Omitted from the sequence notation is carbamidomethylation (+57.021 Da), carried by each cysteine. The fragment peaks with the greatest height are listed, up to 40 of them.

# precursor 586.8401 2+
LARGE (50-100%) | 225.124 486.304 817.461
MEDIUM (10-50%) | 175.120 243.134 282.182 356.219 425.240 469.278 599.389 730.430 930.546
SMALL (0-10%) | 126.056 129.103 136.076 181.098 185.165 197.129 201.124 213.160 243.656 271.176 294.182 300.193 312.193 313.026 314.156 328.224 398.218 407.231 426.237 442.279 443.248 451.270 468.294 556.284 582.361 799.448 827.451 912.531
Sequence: [Acetyl]-TVLSMLPTLR, probability 0.99
Formula: C52H93N13O15S
Monoisotopic mass: 1171.6635 Da
Precursor error: +1.8 ppm
Matched intensity: 93%
Cleavages seen: 6 of 9
Source protein: Peroxisomal biogenesis factor 3 (PEX3, P56589)
Position in protein: 68-77
Observed mass: 1171.666 Da
Stretches of unproven order: T1-V2, P7-L9
Annotation:
- y1, 175.120
- y4, 486.304
- y5, 599.389
- y6, 730.430
- y7, 817.461
- y8, 930.546
- b2, 243.134
- b3, 356.219
- b4, 443.248
- y2-NH3, 271.176
- y4-H2O, 468.294
- y4-NH3, 469.278
- y5-NH3, 582.361
- y7-H2O, 799.448
- y8-H2O, 912.531
- b2-H2O, 225.124
- b4-H2O, 425.240
- b5-H2O, 556.284
- a3, 328.224
- int(VL-CO), 185.165
- int(LS), 201.124
- int(VL), 213.160
- int(VLS-H2O), 282.182
- int(LPT-H2O), 294.182
- int(VLS), 300.193
- int(LPT), 312.193

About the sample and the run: Organism of origin: Homo sapiens. MS2 fragmentation method: HCD.